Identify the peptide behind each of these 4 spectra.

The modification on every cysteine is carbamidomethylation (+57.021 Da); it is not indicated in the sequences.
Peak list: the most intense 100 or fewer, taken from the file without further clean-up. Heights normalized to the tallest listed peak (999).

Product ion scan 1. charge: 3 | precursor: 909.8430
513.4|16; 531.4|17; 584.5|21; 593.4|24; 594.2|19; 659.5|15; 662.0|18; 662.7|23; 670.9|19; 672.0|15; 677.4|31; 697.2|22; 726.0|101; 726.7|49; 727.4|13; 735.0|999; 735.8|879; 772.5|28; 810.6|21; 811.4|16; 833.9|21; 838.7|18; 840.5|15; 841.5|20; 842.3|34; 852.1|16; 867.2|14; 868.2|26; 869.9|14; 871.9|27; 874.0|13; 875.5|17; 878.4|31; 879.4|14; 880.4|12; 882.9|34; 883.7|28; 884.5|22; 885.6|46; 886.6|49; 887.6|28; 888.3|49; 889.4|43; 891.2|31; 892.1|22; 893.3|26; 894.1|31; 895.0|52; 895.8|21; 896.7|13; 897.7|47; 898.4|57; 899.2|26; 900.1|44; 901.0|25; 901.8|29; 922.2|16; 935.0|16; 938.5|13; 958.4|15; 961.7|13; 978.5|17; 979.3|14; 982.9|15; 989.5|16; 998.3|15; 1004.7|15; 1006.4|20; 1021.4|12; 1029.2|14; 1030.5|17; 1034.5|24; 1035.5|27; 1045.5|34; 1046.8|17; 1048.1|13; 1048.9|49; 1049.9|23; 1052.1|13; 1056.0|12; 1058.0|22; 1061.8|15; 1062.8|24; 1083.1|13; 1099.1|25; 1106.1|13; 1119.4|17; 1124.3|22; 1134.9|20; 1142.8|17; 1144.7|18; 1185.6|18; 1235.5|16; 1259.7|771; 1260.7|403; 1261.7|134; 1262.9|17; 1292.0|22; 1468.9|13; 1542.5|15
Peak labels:
- y7, 772.5
- y8, 885.6
- y10^2, 593.4
- y13^2, 735.0
- y19^2, 1062.8
- b9, 1045.5
- b11, 1259.7
- b19^2, 1099.1
- y13-18^2, 726.0
- b11+i, 1260.7
Best match: DIVYIGLRDVDPGEHYIIKTLGIK (99%)
Calculated mass: 2726.5007 Da; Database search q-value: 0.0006; Protein: Arginase-1 (Arg1, Q61176); Position in protein: 173-196

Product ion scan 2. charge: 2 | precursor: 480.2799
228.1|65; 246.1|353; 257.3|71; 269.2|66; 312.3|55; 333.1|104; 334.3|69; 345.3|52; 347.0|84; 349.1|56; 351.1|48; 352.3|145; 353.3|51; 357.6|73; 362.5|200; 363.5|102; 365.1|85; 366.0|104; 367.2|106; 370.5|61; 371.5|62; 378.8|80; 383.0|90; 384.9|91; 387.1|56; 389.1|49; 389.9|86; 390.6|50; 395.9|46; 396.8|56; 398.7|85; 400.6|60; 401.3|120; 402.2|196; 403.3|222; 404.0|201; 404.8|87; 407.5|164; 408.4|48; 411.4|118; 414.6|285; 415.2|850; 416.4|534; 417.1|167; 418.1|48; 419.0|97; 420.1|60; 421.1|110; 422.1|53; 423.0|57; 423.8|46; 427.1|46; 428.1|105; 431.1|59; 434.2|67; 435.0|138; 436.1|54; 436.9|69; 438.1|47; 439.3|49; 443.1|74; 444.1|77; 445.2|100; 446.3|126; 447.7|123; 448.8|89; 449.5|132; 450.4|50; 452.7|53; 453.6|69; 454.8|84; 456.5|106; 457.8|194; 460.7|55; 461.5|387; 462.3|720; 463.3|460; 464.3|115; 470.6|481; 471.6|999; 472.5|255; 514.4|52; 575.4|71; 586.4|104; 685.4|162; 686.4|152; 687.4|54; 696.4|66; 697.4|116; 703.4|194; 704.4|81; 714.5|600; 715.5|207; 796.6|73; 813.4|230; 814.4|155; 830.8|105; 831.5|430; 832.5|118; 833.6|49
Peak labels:
- y2, 246.1
- y6, 703.4
- y6^2, 352.3
- y7, 831.5
- b2, 257.3
- b6, 714.5
- b7, 813.4
- y6-18, 685.4
- b3-18, 367.2
- b4-17, 439.3
- b6-18, 696.4
- precursor-18^2, 471.6
- y6+i, 704.4
- b6+i, 715.5
- y7+i, 832.5
Best match: KKQAEEVK (95%)
Calculated mass: 958.5447 Da; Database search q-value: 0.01; Protein: EF-hand domain-containing protein D2 (Efhd2, Q9D8Y0); Position in protein: 219-226

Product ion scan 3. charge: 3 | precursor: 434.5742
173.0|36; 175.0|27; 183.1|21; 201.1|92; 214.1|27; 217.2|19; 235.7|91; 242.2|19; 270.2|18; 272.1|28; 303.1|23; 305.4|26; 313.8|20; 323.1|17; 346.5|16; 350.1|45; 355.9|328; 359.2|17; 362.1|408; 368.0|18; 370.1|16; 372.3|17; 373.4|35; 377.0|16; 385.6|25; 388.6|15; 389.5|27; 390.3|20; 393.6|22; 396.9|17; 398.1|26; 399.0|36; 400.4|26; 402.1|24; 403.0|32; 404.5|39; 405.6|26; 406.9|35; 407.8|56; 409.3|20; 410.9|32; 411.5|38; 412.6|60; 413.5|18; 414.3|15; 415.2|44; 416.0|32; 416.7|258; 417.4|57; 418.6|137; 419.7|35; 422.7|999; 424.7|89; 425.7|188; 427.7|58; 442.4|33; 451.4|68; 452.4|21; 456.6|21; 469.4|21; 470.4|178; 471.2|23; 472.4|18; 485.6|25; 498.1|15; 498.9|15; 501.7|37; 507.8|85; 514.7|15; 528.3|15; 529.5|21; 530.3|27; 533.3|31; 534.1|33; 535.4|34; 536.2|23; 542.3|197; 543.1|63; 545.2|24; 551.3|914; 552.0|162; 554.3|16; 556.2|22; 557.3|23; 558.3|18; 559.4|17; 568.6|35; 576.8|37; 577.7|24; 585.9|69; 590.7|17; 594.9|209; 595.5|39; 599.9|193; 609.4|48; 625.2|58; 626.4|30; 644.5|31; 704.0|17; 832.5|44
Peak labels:
- y2, 272.1
- y4, 470.4
- y4^2, 235.7
- y5, 557.3
- y9^2, 507.8
- y10^2, 551.3
- y11^2, 594.9
- b2, 201.1
- b5, 530.3
- b8, 832.5
- b8^2, 416.7
- y10-18^2, 542.3
- y10-18^3, 362.1
- y4+i, 471.2
Best match: LSSLEKSSPTPR (99%)
Calculated mass: 1300.6987 Da; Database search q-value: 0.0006; Protein: Elongation factor 1-delta (Eef1d, P57776); Position in protein: 112-123

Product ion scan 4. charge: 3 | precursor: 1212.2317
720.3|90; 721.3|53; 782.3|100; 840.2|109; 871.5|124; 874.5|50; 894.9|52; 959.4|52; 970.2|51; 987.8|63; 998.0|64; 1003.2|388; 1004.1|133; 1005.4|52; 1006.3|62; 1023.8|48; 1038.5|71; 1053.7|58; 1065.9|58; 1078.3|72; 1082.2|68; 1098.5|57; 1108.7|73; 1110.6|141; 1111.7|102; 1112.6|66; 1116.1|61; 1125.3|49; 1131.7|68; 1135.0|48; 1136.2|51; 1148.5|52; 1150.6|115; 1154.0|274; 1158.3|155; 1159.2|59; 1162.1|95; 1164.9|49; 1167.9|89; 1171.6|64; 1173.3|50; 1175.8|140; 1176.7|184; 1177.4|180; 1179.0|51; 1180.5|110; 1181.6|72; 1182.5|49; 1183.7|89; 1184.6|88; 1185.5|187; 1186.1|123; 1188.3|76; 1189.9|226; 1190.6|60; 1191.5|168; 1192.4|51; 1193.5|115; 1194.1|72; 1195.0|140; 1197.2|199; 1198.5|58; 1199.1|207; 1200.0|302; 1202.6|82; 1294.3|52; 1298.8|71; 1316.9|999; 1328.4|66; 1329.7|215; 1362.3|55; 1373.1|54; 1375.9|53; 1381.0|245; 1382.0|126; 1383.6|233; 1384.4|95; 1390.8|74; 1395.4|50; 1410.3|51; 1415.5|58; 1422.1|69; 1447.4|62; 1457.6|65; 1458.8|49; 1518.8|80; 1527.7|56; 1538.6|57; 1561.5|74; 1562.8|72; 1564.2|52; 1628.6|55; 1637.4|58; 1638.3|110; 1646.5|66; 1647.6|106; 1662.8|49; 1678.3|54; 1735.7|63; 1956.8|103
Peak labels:
- y6, 720.3
- y14^2, 782.3
- y15^2, 840.2
- y20^2, 1110.6
- y21^2, 1154.0
- y24^2, 1316.9
- y25^2, 1381.0
- y28^2, 1562.8
- b8, 874.5
- b9, 1003.2
- b18, 1956.8
- b22^2, 1191.5
- b24^2, 1329.7
- y22-18^2, 1202.6
- y6+i, 721.3
- b9+i, 1004.1
Best match: GWVPASYLEPLDSPDEAEDPDPNYAGEPYVTIK (90%)
Calculated mass: 3633.6675 Da; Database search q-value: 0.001; Protein: Neutrophil cytosol factor 1 (Ncf1, Q09014); Position in protein: 203-235

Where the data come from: Species of origin: Mus musculus. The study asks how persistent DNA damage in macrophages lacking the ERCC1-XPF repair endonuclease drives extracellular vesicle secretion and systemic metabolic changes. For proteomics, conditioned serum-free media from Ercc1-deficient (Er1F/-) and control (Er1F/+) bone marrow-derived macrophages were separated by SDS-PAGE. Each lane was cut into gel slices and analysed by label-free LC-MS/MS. Proteolysis: trypsin. Instrument of acquisition: LTQ Orbitrap. Low-resolution MS/MS; allow 0.5 m/z on fragment masses.